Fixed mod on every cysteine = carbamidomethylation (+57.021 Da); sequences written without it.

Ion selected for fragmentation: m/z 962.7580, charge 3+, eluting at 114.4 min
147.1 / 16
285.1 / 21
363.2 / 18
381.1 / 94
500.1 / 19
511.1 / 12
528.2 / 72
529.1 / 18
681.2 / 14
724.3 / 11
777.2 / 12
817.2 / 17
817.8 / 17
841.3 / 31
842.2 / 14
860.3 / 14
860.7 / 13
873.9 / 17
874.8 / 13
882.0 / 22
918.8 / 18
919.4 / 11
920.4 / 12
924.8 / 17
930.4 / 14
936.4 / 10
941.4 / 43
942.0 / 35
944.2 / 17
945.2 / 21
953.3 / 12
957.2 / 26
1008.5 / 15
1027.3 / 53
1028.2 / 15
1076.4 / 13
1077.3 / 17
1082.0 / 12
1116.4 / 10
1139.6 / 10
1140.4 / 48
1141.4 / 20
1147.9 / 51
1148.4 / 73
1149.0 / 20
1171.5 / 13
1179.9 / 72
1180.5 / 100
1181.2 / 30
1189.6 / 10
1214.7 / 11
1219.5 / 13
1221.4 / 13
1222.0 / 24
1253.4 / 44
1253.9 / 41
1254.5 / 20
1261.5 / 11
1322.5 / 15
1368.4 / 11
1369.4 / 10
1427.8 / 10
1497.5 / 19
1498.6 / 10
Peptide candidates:
  DQHFPVFM[Oxidation]NEKEDILWCTEM[Oxidation]ER [99%]
Modified residues: oxidation on M8 and oxidation on M20; Elemental formula: C125H184N32O41S3; Precursor error: +2.2 ppm; Bond coverage: 13 of 21; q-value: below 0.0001; Protein's organism: Mus musculus; Order not fixed by the main ion series: D1-Q2, P5-V6, M8-E10, T18-R22
Fragment assignments:
381.1 b3
500.1 a4
511.1 b4-NH3
528.2 b4
529.1 b4 iso1
681.2 y5
724.3 b6
817.8 b13^2
841.3 y6
842.2 y6 iso1
873.9 b14^2
882.0 y20^3
930.4 b15^2
1008.5 y15^2
1027.3 y7
1028.2 y7 iso1
1082.0 y16^2
1140.4 y8
1141.4 y8 iso1
1180.5 y18^2
1253.4 y9
1253.9 y19^2
1261.5 b10
1322.5 y20^2
1368.4 y10
1369.4 y10 iso1
1497.5 y11
1498.6 y11 iso1

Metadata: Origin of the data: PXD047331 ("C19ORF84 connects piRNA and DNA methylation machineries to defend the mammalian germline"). Species sampled: Mus musculus. Digestion was done with trypsin. Instrument = Orbitrap Fusion Lumos; fragmentation = HCD. Fragments were measured at unit resolution, so match them within 0.5 m/z.